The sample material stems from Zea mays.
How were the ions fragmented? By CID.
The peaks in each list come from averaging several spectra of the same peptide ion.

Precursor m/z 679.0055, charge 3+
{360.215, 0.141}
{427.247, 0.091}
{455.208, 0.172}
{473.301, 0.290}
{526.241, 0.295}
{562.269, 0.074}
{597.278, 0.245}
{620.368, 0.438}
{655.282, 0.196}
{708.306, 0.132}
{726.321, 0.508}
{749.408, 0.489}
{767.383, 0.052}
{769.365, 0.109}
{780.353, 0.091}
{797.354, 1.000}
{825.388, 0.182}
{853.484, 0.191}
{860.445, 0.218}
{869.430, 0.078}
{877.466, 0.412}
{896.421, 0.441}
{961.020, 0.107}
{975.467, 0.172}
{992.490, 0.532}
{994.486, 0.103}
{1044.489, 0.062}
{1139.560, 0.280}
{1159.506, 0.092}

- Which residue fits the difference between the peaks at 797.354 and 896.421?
  That is a gap of 99.067, so it matches valine (V) (residue mass 99.068).

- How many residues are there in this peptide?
  Length: 18 residues.

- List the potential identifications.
  1. APDLEAEAVFDQEFINVK | high

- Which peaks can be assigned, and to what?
  y3: 360.215
y4: 473.301
y5: 620.368
y6: 749.408
y7: 877.466
y8: 992.490
y9: 1139.560
b5: 526.241
b6: 597.278
b7: 726.321
b8: 797.354
b9: 896.421
y7-NH3: 860.445
y8-NH3: 975.467
b7-H2O: 708.306
a8: 769.365
int. PDLE: 455.208
int. PDLEAE: 655.282

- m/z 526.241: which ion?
  The signal at m/z 526.241 corresponds to b5, namely the first 5 residues (APDLE), charge 1+.

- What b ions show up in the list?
  b5, b6, b7, b8 and b9.

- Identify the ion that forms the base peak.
  The peak at m/z 797.354 is the ion b8, which here means the first 8 residues (APDLEAEA), charge 1+.

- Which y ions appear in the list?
  y3, y4, y5, y6, y7, y8 and y9.